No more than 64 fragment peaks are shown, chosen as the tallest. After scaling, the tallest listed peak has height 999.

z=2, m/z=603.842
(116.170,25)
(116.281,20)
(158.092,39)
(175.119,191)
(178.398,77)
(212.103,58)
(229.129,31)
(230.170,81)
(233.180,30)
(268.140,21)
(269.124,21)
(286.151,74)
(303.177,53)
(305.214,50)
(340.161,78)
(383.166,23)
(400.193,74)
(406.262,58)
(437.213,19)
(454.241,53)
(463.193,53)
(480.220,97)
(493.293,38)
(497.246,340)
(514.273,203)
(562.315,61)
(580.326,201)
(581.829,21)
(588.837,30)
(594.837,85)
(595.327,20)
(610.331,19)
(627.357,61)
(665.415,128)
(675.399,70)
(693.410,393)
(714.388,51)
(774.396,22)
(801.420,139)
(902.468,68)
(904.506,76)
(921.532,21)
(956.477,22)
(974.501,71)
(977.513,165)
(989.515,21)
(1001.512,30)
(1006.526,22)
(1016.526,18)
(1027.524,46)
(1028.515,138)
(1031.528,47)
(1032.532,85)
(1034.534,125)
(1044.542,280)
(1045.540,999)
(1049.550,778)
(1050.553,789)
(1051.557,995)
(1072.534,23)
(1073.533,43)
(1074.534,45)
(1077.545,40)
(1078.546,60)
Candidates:
#1 (tmtpro)-TSSLPNQR, 99%
Explained intensity: 31%; Cleavages seen: 6 of 7; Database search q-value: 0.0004; Source protein: Eisosome protein SEG1 (SEG1, Q04279); Protein positions: 116-123; Order taken from the database: P5-N6
Peak identities:
(116.170,25) <unassigned>
(116.281,20) <unassigned>
(158.092,39) <y1-NH3>
(175.119,191) <y1>
(178.398,77) <unassigned>
(212.103,58) <unassigned>
(229.129,31) <unassigned>
(230.170,81) <unassigned>
(233.180,30) <unassigned>
(268.140,21) <unassigned>
(269.124,21) <unassigned>
(286.151,74) <y2-NH3>
(303.177,53) <y2>
(305.214,50) <cleaved tag>
(340.161,78) <int. PNQ>
(383.166,23) <unassigned>
(400.193,74) <y3-NH3>
(406.262,58) <b1>
(437.213,19) <unassigned>
(454.241,53) <unassigned>
(463.193,53) <unassigned>
(480.220,97) <unassigned>
(493.293,38) <b2>
(497.246,340) <y4-NH3>
(514.273,203) <y4>
(562.315,61) <b3-H2O>
(580.326,201) <b3>
(581.829,21) <unassigned>
(588.837,30) <unassigned>
(594.837,85) <p-H2O++>
(595.327,20) <p-NH3++>
(610.331,19) <y5-NH3>
(627.357,61) <y5>
(665.415,128) <a4>
(675.399,70) <b4-H2O>
(693.410,393) <b4>
(714.388,51) <y6>
(774.396,22) <unassigned>
(801.420,139) <y7>
(902.468,68) <unassigned>
(904.506,76) <b6>
(921.532,21) <unassigned>
(956.477,22) <unassigned>
(974.501,71) <unassigned>
(977.513,165) <unassigned>
(989.515,21) <unassigned>
(1001.512,30) <unassigned>
(1006.526,22) <unassigned>
(1016.526,18) <unassigned>
(1027.524,46) <unassigned>
(1028.515,138) <unassigned>
(1031.528,47) <unassigned>
(1032.532,85) <unassigned>
(1034.534,125) <unassigned>
(1044.542,280) <unassigned>
(1045.540,999) <unassigned>
(1049.550,778) <unassigned>
(1050.553,789) <unassigned>
(1051.557,995) <unassigned>
(1072.534,23) <unassigned>
(1073.533,43) <unassigned>
(1074.534,45) <unassigned>
(1077.545,40) <unassigned>
(1078.546,60) <unassigned>

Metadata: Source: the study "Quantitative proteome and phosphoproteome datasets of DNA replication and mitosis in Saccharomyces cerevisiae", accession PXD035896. Source organism: Saccharomyces cerevisiae. Proteolysis: trypsin. Which fragmentation method? HCD.